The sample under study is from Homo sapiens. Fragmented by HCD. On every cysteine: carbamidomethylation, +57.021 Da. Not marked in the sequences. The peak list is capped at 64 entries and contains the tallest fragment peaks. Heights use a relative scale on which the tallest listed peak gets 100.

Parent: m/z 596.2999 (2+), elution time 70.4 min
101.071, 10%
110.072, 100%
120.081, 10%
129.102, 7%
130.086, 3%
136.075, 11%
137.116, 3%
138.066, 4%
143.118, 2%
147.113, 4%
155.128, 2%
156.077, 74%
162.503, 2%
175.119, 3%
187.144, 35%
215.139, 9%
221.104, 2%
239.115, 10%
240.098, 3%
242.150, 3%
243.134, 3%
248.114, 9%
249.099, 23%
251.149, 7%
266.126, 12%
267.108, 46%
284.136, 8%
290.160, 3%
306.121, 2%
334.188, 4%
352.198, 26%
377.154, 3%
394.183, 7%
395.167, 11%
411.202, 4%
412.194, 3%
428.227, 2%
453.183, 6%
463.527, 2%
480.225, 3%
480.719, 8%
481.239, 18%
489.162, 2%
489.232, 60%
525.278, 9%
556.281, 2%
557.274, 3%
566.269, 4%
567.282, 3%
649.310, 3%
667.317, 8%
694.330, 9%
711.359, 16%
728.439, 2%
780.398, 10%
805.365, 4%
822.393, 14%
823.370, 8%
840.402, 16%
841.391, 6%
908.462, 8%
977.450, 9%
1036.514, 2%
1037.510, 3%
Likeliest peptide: TLHEWLQQH [near certain, 99%]
Calculated monoisotopic mass: 1190.5833 Da; Matched intensity: 81%; Protein's organism: Homo sapiens; Order not shown by the fragments: T1-L2
Labelled peaks:
mz,ion
110.072,imm. H
156.077,y1
489.232,y7²⁺
267.108,y2-NH3
187.144,a2
352.198,b3
481.239,b4
711.359,y5
840.402,y6
822.393,y6-H2O
266.126,y2-H2O
395.167,y3-NH3
101.071,imm. Q
780.398,b6
694.330,y5-NH3
525.278,y4
977.450,y7
215.139,b2
667.317,b5
284.136,y2
480.719,y7-NH3²⁺
823.370,y6-NH3
908.462,b7
394.183,y3-H2O
251.149,internal LH
334.188,b3-H2O
138.066,y1-H2O
566.269,internal LHEW
412.194,y3
242.150,internal LQ
480.225,y7-H2O²⁺
1037.510,b8 M+1
649.310,b5-H2O
557.274,internal EWLQ
1036.514,b8
428.227,internal WLQ